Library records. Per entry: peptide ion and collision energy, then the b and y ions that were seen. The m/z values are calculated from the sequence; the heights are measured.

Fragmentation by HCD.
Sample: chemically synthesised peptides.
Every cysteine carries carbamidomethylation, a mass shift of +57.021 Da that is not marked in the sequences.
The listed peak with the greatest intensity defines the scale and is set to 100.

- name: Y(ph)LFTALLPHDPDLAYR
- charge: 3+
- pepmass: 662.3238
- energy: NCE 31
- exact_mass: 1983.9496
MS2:
x:175.119, i:3, annotation:y1+
x:357.121, i:26, annotation:b2+
x:409.219, i:2, annotation:y3+
x:493.738, i:27, annotation:y8++
x:504.189, i:4, annotation:b3+
x:522.303, i:14, annotation:y4+
x:542.265, i:100, annotation:y9++
x:598.807, i:18, annotation:y10++
x:605.237, i:4, annotation:b4+
x:655.349, i:6, annotation:y11++
x:676.274, i:2, annotation:b5+
x:690.867, i:18, annotation:y12++
x:734.383, i:52, annotation:y6+
x:741.391, i:25, annotation:y13++
x:789.358, i:2, annotation:b6+
x:814.925, i:21, annotation:y14++
x:849.410, i:19, annotation:y7+
x:871.467, i:1, annotation:y15++
x:986.469, i:9, annotation:y8+
x:1083.522, i:74, annotation:y9+
x:1196.606, i:5, annotation:y10+

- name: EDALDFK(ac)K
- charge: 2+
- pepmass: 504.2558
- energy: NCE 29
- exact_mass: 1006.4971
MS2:
x:147.113, i:17, annotation:y1+
x:245.077, i:15, annotation:b2+
x:316.114, i:10, annotation:b3+
x:317.218, i:19, annotation:y2+
x:346.703, i:7, annotation:y5++
x:464.287, i:33, annotation:y3+
x:579.314, i:100, annotation:y4+
x:692.398, i:29, annotation:y5+
x:763.435, i:26, annotation:y6+
x:878.462, i:5, annotation:y7+

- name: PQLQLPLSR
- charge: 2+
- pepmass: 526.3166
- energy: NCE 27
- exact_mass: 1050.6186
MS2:
x:175.119, i:4, annotation:y1+
x:226.119, i:73, annotation:b2+
x:262.151, i:2, annotation:y2+
x:339.203, i:24, annotation:b3+
x:467.261, i:13, annotation:b4+
x:472.288, i:49, annotation:y4+
x:477.790, i:5, annotation:y8++
x:580.345, i:12, annotation:b5+
x:585.372, i:27, annotation:y5+
x:713.430, i:45, annotation:y6+
x:826.515, i:100, annotation:y7+
x:954.573, i:15, annotation:y8+

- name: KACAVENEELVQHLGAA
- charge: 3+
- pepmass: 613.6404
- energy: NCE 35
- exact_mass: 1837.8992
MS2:
x:161.092, i:26, annotation:y2+
x:200.139, i:10, annotation:b2+
x:218.114, i:8, annotation:y3+
x:330.163, i:8, annotation:b6++
x:331.198, i:8, annotation:y4+
x:348.195, i:6, annotation:y7++
x:360.170, i:23, annotation:b3+
x:431.207, i:39, annotation:b4+
x:451.705, i:16, annotation:b8++
x:468.257, i:80, annotation:y5+
x:469.259, i:13, annotation:y9++
x:516.227, i:9, annotation:b9++
x:530.276, i:100, annotation:b5+
x:596.315, i:40, annotation:y6+
x:659.318, i:58, annotation:b6+
x:695.383, i:75, annotation:y7+
x:754.862, i:6, annotation:b13++
x:773.361, i:50, annotation:b7+
x:808.468, i:44, annotation:y8+
x:839.914, i:9, annotation:b15++
x:875.433, i:7, annotation:b16++
x:902.404, i:59, annotation:b8+
x:937.510, i:18, annotation:y9+
x:1031.446, i:64, annotation:b9+
x:1144.530, i:17, annotation:b10+

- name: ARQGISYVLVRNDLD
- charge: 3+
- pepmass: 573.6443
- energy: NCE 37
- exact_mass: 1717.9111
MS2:
x:134.045, i:20, annotation:y1+
x:228.146, i:4, annotation:b2+
x:247.129, i:2, annotation:y2+
x:307.174, i:3, annotation:b6++
x:356.204, i:1, annotation:b3+
x:388.706, i:3, annotation:b7++
x:413.226, i:6, annotation:b4+
x:438.240, i:1, annotation:b8++
x:526.310, i:10, annotation:b5+
x:613.342, i:27, annotation:b6+
x:622.367, i:6, annotation:b11++
x:632.300, i:14, annotation:y5+
x:679.389, i:3, annotation:b12++
x:731.368, i:35, annotation:y6+
x:736.902, i:100, annotation:b13++
x:746.394, i:3, annotation:y13++
x:776.405, i:44, annotation:b7+
x:793.444, i:4, annotation:b14++
x:844.452, i:51, annotation:y7+
x:875.473, i:20, annotation:b8+
x:943.521, i:13, annotation:y8+
x:988.557, i:5, annotation:b9+
x:1106.584, i:3, annotation:y9+

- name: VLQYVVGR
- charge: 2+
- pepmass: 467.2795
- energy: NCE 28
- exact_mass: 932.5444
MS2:
x:175.119, i:3, annotation:y1+
x:213.160, i:24, annotation:b2+
x:215.642, i:2, annotation:y4++
x:232.140, i:15, annotation:y2+
x:331.209, i:18, annotation:y3+
x:341.218, i:12, annotation:b3+
x:361.203, i:7, annotation:y6++
x:417.745, i:4, annotation:y7++
x:430.277, i:27, annotation:y4+
x:504.282, i:3, annotation:b4+
x:593.341, i:83, annotation:y5+
x:603.350, i:1, annotation:b5+
x:721.399, i:100, annotation:y6+
x:834.483, i:13, annotation:y7+

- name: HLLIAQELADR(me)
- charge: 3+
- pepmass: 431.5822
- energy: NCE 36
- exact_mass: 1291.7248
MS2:
x:189.135, i:100, annotation:y1+
x:251.150, i:75, annotation:b2+
x:304.162, i:19, annotation:y2+
x:364.234, i:58, annotation:b3+
x:375.199, i:73, annotation:y3+
x:477.318, i:47, annotation:b4+
x:488.283, i:48, annotation:y4+
x:548.355, i:22, annotation:b5+
x:617.325, i:36, annotation:y5+
x:676.414, i:5, annotation:b6+
x:805.457, i:3, annotation:b7+

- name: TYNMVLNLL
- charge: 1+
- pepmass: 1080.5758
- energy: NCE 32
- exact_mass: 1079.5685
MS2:
x:245.186, i:4, annotation:y2+
x:265.118, i:22, annotation:b2+
x:379.161, i:100, annotation:b3+
x:510.202, i:42, annotation:b4+
x:609.270, i:21, annotation:b5+
x:722.354, i:8, annotation:b6+
x:836.397, i:5, annotation:b7+
x:949.481, i:11, annotation:b8+

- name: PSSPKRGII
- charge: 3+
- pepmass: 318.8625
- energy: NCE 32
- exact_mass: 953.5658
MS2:
x:132.102, i:57, annotation:y1+
x:185.092, i:18, annotation:b2+
x:272.124, i:9, annotation:b3+
x:327.190, i:3, annotation:b6++
x:342.232, i:84, annotation:y6++
x:355.701, i:9, annotation:b7++
x:385.748, i:18, annotation:y7++
x:412.243, i:5, annotation:b8++
x:429.264, i:8, annotation:y8++
x:458.309, i:28, annotation:y4+
x:586.404, i:40, annotation:y5+
x:683.456, i:100, annotation:y6+
x:710.394, i:5, annotation:b7+

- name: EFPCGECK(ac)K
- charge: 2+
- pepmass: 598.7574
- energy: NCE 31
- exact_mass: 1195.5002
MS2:
x:147.113, i:4, annotation:y1+
x:277.118, i:4, annotation:b2+
x:317.218, i:4, annotation:y2+
x:412.175, i:5, annotation:y6++
x:460.702, i:100, annotation:y7++
x:477.249, i:7, annotation:y3+
x:534.236, i:3, annotation:y8++
x:606.292, i:2, annotation:y4+
x:663.313, i:26, annotation:y5+
x:823.344, i:29, annotation:y6+
x:920.396, i:39, annotation:y7+